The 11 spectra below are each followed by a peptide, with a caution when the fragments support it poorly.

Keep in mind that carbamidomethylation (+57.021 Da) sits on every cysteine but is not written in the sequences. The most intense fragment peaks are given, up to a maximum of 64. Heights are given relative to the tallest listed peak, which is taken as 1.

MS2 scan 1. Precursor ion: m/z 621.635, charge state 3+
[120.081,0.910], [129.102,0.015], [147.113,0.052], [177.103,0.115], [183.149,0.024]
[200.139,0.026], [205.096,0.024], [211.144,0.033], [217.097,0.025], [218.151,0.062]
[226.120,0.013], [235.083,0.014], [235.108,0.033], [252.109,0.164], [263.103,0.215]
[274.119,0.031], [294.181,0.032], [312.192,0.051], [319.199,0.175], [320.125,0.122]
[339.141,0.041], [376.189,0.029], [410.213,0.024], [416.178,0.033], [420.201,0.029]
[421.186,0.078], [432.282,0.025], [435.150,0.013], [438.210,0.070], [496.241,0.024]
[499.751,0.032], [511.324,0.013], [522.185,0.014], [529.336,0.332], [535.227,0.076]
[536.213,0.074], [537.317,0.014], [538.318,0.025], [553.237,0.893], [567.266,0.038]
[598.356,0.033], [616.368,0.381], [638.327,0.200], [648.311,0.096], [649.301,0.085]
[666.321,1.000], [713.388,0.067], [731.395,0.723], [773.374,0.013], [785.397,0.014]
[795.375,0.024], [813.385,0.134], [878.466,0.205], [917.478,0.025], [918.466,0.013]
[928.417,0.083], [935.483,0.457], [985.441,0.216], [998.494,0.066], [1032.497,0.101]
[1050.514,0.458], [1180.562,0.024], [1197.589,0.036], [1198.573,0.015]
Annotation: 120.081 -> imm(F), 129.102 -> y(1)-H2O, 147.113 -> y(1), 177.103 -> int GF-CO, 183.149 -> int PL-CO, 200.139 -> y(2)-H2O, 205.096 -> int GF, 211.144 -> int PL, 218.151 -> y(2), 235.083 -> b(2)-NH3, 235.108 -> int FD-CO, 252.109 -> b(2), 263.103 -> int FD, 294.181 -> int PLT-H2O, 312.192 -> int PLT, 319.199 -> y(3), 320.125 -> int FDG, 339.141 -> b(3), 376.189 -> int DIF, 410.213 -> a(4), 416.178 -> int NSVD, 420.201 -> b(4)-H2O, 421.186 -> b(4)-NH3, 432.282 -> y(4), 435.150 -> int DGFD, 438.210 -> b(4), 511.324 -> y(5)-H2O, 529.336 -> y(5), 535.227 -> b(5)-H2O, 536.213 -> b(5)-NH3, 553.237 -> b(5), 598.356 -> y(6)-H2O, 616.368 -> y(6), 638.327 -> a(6), 648.311 -> b(6)-H2O, 649.301 -> b(6)-NH3, 666.321 -> b(6), 713.388 -> y(7)-H2O, 731.395 -> y(7), 785.397 -> a(7), 795.375 -> b(7)-H2O, 813.385 -> b(7), 878.466 -> y(8), 917.478 -> y(9)-H2O, 918.466 -> y(9)-NH3, 928.417 -> b(8), 935.483 -> y(9), 985.441 -> b(9), 1032.497 -> y(10)-H2O, 1050.514 -> y(10), 1180.562 -> y(11)-NH3, 1197.589 -> y(11)
Suggested sequence: HNSVDIFDGFDSPLTAK
P(correct): 99%
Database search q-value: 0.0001
From protein: Kinesin-like protein KIF20B isoform X1 (LOC113499871, A0A7E5W7P1)

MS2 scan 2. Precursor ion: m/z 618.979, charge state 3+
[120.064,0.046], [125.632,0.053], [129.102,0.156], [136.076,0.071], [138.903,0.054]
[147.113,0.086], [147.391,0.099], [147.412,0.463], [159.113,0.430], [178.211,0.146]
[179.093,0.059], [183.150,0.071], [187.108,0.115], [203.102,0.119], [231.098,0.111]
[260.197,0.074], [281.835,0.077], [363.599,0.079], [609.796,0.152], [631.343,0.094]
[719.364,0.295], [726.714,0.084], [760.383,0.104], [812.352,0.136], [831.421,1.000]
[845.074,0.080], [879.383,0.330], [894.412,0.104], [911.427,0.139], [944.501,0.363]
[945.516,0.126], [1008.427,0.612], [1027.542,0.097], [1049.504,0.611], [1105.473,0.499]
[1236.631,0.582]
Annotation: 129.102 -> y(1)-H2O, 147.113 -> y(1), 187.108 -> y(2)-NH3, 203.102 -> a(2), 231.098 -> b(2), 631.343 -> y(6), 760.383 -> y(7), 812.352 -> b(8), 831.421 -> y(8), 894.412 -> b(9)-NH3, 911.427 -> b(9), 944.501 -> y(9)
Suggested sequence: TENPANGQVIAEVQEAGK
P(correct): 90%
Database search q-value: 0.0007
From protein: aldehyde dehydrogenase (NAD(+)) (LOC113503573, A0A7E5WMP6)

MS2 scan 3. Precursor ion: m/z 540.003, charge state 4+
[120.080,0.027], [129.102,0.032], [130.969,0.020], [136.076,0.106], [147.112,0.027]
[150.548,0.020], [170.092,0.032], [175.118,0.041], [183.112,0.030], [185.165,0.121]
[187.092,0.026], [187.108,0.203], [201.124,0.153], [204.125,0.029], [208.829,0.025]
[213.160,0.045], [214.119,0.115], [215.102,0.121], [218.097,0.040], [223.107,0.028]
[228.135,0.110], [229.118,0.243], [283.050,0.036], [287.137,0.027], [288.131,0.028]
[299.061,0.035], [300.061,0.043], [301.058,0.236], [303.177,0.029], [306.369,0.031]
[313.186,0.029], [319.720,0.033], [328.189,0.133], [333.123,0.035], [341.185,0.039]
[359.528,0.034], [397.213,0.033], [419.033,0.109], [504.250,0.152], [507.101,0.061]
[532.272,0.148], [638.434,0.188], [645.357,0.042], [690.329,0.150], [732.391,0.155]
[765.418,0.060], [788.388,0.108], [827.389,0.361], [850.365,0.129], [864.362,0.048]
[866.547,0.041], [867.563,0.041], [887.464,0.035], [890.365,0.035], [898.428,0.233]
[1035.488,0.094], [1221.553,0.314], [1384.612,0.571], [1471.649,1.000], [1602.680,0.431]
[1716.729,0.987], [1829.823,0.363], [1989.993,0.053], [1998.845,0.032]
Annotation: 136.076 -> imm(Y), 175.118 -> y(1), 185.165 -> int VI-CO, 187.108 -> int DV-CO, 201.124 -> a(2), 213.160 -> int VI, 215.102 -> int DV, 228.135 -> int IN, 229.118 -> b(2), 303.177 -> y(3), 328.189 -> b(3), 333.123 -> int NMS, 504.250 -> y(5), 690.329 -> y(6), 827.389 -> y(7), 850.365 -> y(15)-NH3^2, 898.428 -> y(8), 1035.488 -> y(9), 1221.553 -> y(11), 1384.612 -> y(12), 1471.649 -> y(13), 1602.680 -> y(14), 1716.729 -> y(15), 1829.823 -> y(16)
Suggested sequence: IDVINMSYGEHAHWSNAGR
P(correct): 99%
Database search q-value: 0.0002

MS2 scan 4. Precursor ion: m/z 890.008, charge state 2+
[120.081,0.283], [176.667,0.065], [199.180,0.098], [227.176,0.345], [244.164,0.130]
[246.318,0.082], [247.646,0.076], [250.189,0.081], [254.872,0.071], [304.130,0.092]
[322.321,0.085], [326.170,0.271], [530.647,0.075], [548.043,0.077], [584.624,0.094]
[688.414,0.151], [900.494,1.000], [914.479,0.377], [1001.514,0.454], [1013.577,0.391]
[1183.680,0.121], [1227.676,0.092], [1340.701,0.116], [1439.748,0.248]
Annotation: 199.180 -> a(2), 227.176 -> b(2), 244.164 -> y(2), 326.170 -> int LPD, 914.479 -> y(8), 1001.514 -> y(9), 1227.676 -> y(11), 1439.748 -> y(13)
Suggested sequence: ILLPDLLSPNCSVLPK
P(correct): 90%
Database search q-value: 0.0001
From protein: Uncharacterized protein LOC113494787 (LOC113494787, A0A7E5VL76)

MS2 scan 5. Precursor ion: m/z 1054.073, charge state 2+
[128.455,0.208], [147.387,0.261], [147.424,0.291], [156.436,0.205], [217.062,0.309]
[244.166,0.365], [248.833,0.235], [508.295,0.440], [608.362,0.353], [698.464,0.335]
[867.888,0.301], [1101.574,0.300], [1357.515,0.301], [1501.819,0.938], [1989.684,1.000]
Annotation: 244.166 -> y(2), 508.295 -> b(5)
Suggested sequence: AVVTHVSELATGLELSQQPK
P(correct): 60%

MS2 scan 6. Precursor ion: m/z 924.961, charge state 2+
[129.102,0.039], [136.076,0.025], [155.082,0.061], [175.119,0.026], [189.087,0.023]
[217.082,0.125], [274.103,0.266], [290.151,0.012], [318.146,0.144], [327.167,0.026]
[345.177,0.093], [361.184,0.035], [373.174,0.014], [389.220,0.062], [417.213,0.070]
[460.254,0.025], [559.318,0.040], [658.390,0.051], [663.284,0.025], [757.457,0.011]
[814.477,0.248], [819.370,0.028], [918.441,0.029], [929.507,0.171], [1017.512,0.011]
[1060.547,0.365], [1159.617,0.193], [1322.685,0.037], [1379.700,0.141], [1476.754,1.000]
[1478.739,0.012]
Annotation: 136.076 -> imm(Y), 155.082 -> int PG, 175.119 -> y(1), 189.087 -> a(2), 217.082 -> b(2), 274.103 -> b(3), 318.146 -> int PGY, 345.177 -> a(4), 361.184 -> y(3), 373.174 -> b(4), 417.213 -> int VPGY, 460.254 -> y(4), 559.318 -> y(5), 658.390 -> y(6), 663.284 -> int PGYVMD, 757.457 -> y(7), 814.477 -> y(8), 929.507 -> y(9), 1060.547 -> y(10), 1159.617 -> y(11), 1322.685 -> y(12), 1379.700 -> y(13), 1476.754 -> y(14)
Suggested sequence: SEGVPGYVMDGVVVVGER
P(correct): 99%
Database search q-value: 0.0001
From protein: Multivesicular body subunit 12A (LOC113494603, A0A7E5VKJ1)

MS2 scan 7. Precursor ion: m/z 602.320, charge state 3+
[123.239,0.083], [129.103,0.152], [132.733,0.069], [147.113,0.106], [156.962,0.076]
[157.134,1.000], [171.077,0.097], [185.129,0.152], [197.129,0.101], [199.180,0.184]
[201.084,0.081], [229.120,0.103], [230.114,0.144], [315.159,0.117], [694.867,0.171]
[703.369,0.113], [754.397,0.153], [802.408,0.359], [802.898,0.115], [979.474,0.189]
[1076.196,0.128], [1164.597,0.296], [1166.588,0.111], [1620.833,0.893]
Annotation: 129.103 -> y(1)-H2O, 147.113 -> y(1), 157.134 -> a(2), 185.129 -> b(2), 230.114 -> int TQ, 694.867 -> y(12)-NH3^2, 703.369 -> y(12)^2, 802.408 -> y(14)-NH3^2, 979.474 -> y(8), 1164.597 -> y(10), 1620.833 -> y(14)
Suggested sequence: AINTQLGKEENSPYIK
P(correct): 90%
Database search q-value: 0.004
From protein: Hemolin (LOC113508005, A0A7E5X0Q0)

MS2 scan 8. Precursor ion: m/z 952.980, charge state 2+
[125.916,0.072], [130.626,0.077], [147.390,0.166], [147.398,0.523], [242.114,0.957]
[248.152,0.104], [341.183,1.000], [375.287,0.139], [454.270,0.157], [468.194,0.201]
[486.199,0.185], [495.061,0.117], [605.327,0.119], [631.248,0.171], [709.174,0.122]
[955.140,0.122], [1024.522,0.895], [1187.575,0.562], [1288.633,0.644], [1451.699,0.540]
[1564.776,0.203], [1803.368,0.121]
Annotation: 242.114 -> b(3), 341.183 -> b(4), 454.270 -> b(5), 1024.522 -> y(8), 1187.575 -> y(9), 1288.633 -> y(10), 1451.699 -> y(11), 1564.776 -> y(12)
Suggested sequence: (ac)-AAGVLYTYPENFRAYK
P(correct): 90%
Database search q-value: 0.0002

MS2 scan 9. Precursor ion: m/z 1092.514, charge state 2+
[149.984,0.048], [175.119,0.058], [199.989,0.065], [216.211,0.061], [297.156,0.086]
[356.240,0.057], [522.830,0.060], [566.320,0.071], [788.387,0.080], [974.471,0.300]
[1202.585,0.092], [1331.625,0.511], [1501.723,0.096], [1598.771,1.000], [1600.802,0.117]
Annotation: 175.119 -> y(1), 788.387 -> y(6), 974.471 -> y(7), 1202.585 -> y(9), 1331.625 -> y(10), 1501.723 -> y(12), 1598.771 -> y(13)
Suggested sequence: GDGIENPGLEEVWNQEIER
P(correct): 90%
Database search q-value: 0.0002
From protein: DNA polymerase (LOC113500755, A0A7E5W9T5)

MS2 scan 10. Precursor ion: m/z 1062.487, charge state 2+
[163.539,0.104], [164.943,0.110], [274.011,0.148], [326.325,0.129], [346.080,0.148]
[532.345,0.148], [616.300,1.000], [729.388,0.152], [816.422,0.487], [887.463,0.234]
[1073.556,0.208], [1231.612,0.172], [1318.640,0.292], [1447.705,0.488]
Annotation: 616.300 -> y(5), 729.388 -> y(6), 816.422 -> y(7), 887.463 -> y(8), 1073.556 -> y(9), 1231.612 -> y(11), 1318.640 -> y(12), 1447.705 -> y(13)
Suggested sequence: TM(ox)QTAQESGTWASLPSQER
P(correct): 90%
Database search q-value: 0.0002
From protein: Ubiquitin conjugation factor E4 A (LOC113498635, A0A7E5W1M8)

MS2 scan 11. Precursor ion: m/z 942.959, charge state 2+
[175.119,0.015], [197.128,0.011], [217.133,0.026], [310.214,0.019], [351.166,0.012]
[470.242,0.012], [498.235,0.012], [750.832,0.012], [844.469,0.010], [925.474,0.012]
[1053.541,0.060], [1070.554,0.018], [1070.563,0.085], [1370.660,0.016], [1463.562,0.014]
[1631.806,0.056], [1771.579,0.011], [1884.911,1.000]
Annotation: 175.119 -> y(1), 351.166 -> b(4), 470.242 -> a(5), 498.235 -> b(5), 844.469 -> y(7), 1053.541 -> y(9)-NH3, 1070.563 -> y(9), 1370.660 -> y(12)-NH3, 1631.806 -> y(14), 1884.911 -> precursor
Suggested sequence: (pyro)-QAAPFSTEPEAIAERER
P(correct): 90%
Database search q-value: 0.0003

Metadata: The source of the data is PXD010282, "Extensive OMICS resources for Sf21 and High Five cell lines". Species in the dataset: Spodoptera frugiperda and Trichoplusia ni. Protease: trypsin. Fragment m/z values are singly charged equivalents where a charge could be assigned, and as recorded otherwise.